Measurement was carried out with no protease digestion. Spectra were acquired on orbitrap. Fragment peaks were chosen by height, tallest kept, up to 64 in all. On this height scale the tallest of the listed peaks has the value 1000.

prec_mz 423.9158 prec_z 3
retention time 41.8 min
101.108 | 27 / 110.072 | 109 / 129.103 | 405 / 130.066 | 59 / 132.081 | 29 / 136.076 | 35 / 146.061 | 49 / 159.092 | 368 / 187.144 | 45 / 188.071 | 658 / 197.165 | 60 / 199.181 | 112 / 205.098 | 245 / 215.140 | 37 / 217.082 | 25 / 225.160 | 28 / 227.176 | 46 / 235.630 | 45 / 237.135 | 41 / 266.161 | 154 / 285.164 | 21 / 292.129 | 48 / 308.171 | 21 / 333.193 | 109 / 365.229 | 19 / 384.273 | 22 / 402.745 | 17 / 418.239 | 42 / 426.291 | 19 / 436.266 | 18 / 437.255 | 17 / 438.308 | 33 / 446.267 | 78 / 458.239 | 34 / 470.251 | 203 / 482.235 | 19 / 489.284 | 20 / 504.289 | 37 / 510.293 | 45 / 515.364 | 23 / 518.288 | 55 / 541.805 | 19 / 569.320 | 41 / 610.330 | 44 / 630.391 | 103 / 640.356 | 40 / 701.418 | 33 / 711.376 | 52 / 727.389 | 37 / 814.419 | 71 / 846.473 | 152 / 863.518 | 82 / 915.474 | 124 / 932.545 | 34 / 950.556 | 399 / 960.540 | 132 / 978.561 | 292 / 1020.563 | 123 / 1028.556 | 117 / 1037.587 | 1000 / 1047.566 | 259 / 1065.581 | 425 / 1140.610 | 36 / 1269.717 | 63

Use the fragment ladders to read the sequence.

The precursor m/z of 423.9158 at charge 3+ translates to a neutral mass of 1268.726 Da.

y series, C-terminal end first, starting from the mass of water plus a proton (19.018):
y1 205.098: +186.080 = W
y2 333.193: +128.095 = K
y3 470.251: +137.058 = H
y4 569.320: +99.069 = V
y5 640.356: +71.036 = A
y6 727.389: +87.033 = S
y7 814.419: +87.030 = S
y8 915.474: +101.055 = T
y9 1028.556: +113.082 = L/I
The gap from the last y ion to the whole peptide (MH+) is 241.18, which corresponds to maybe K + L/I; order not shown

These steps get as far as [241.18 Da]LTSSAVHKW, leaving the gaps open. Mass does not tell L from I, so L stands for either.

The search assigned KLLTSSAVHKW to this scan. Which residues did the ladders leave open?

241.18 Da is KL, whose residues add up to 241.179.
The whole peptide comes to 1268.724 Da, against 1268.726 measured.

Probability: 99%
Assigned peaks:
m/z 101.108: a(1)
m/z 110.072: imm. H
m/z 159.092: imm. W
m/z 205.098: y(1)
m/z 225.160: b(2)-NH3
m/z 235.630: y(3)++
m/z 285.164: y(4)++
m/z 308.171: AVH internal
m/z 333.193: y(2)
m/z 365.229: VHK internal
m/z 418.239: p-NH3+++
m/z 436.266: AVHK internal
m/z 438.308: b(4)-H2O
m/z 458.239: y(8)++
m/z 470.251: y(3)
m/z 569.320: y(4)
m/z 640.356: y(5)
m/z 701.418: b(7)
m/z 727.389: y(6)
m/z 814.419: y(7)
m/z 915.474: y(8)
m/z 1028.556: y(9)